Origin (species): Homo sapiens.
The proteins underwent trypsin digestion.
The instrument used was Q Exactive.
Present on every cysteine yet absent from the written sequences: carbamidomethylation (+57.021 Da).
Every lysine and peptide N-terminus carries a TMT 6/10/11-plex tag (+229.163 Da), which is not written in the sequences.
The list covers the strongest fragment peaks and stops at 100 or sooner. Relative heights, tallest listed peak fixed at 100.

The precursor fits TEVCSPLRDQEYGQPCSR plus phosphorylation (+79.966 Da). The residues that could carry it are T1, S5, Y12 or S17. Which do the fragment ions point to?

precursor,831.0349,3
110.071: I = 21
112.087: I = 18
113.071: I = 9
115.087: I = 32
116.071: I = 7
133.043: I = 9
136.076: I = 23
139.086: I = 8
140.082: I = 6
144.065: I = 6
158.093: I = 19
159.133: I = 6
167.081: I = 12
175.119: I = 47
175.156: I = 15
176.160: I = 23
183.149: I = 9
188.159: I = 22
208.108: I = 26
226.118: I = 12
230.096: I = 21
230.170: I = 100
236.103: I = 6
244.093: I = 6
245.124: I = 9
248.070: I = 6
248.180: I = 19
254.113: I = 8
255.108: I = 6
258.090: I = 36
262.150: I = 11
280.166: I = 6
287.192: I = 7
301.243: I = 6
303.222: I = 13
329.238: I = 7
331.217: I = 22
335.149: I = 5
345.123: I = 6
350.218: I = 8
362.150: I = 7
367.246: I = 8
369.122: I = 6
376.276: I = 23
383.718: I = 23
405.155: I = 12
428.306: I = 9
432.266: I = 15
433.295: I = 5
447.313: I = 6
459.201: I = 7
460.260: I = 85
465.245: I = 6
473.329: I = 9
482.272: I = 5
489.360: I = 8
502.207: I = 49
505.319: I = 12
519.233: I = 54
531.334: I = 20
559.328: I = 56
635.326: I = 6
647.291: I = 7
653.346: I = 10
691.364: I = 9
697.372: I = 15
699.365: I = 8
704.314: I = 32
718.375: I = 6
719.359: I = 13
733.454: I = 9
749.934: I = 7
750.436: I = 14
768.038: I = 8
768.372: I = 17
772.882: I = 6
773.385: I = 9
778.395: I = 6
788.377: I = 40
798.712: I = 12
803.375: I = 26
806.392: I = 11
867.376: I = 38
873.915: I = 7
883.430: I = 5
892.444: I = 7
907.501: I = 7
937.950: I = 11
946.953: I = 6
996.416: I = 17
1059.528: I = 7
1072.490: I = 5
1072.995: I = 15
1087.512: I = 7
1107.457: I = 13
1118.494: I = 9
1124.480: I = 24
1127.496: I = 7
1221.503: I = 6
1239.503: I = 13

S5, not T1, is consistent with b(1)+ at 331.217, b(2)+ at 460.260 and b(3)+ at 559.328. Judged by y(13)++ at 803.375, y(7)+ at 867.376 and y(9)+ at 1124.480, the fit is to S5 and not to Y12. ion(s): y(4)+ at 519.233, y(6)+ at 704.314 and y(7)+ at 867.376 | fits: S5 | does not fit: S17. The modified site is S5, giving TEVCS[+79.9663]PLRDQEYGQPCSR.

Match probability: 99%
Peak assignments:
- R-NH3 immonium, 112.09
- C(cam) immonium, 133.04
- Y immonium, 136.08
- y(1)-NH3+, 158.09
- y(1)+, 175.12
- int. QP, 226.12
- int. PC-CO, 230.10
- intact tag, 230.17
- int. DQ, 244.09
- y(2)-NH3+, 245.12
- int. CS, 248.07
- int. PC, 258.09
- y(2)+, 262.15
- a(1)+, 303.22
- b(1)+, 331.22
- int. PCS, 345.12
- int. PLR, 367.25
- y(3)-NH3+, 405.16
- a(2)+, 432.27
- b(2)+, 460.26
- int. PLRD, 482.27
- y(4)-NH3+, 502.21
- y(4)+, 519.23
- a(3)+, 531.33
- b(3)+, 559.33
- b(9)-H3PO4++, 635.33
- y(5)+, 647.29
- a(4)+, 691.36
- y(6)+, 704.31
- b(4)+, 719.36
- b(5)-H3PO4+, 788.38
- y(13)++, 803.38
- y(7)+, 867.38
- b(13)-H3PO4++, 873.92
- b(14)-H3PO4++, 937.95
- y(8)+, 996.42
- y(9)-NH3+, 1107.46
- y(9)+, 1124.48
- y(10)-H2O+, 1221.50
- y(10)+, 1239.50